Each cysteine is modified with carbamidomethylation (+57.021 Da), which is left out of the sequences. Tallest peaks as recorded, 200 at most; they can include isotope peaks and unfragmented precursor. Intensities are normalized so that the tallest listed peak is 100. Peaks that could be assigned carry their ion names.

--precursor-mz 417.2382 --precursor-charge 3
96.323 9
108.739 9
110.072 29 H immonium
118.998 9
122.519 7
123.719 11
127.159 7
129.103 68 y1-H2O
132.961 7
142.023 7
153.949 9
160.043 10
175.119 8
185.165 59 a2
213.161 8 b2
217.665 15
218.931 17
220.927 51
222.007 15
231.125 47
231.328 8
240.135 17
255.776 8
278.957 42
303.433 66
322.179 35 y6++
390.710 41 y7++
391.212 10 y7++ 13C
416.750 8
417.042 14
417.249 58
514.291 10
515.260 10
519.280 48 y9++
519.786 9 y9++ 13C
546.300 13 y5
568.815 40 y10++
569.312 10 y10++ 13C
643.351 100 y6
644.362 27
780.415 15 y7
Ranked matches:
- LVEKHPEGGRK (near certain, 99%)
Molecular formula: C54H92N18O16 | Calculated monoisotopic mass: 1248.6939 Da | Error: -0.9 ppm | Cleavages seen: 5 of 10

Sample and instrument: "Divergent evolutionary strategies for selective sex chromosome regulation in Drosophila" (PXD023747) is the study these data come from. Sample from Drosophila virilis. FLAG pull-down; on-bead trypsin digestion, reduction, alkylation, desalting; Ultimate 3000 nanoLC, 15 cm ReproSil C18-AQ column, 50-min acetonitrile gradient; Q Exactive HF, data-dependent top-10 acquisition, label-free. Experimental condition: treatment: FLAG pull-down of MSL2vir-FLAG; extract: anti-FLAG affinity purification, on-bead tryptic digest. Enzyme used for proteolysis: trypsin. Spectra were recorded on Q Exactive HF using HCD fragmentation.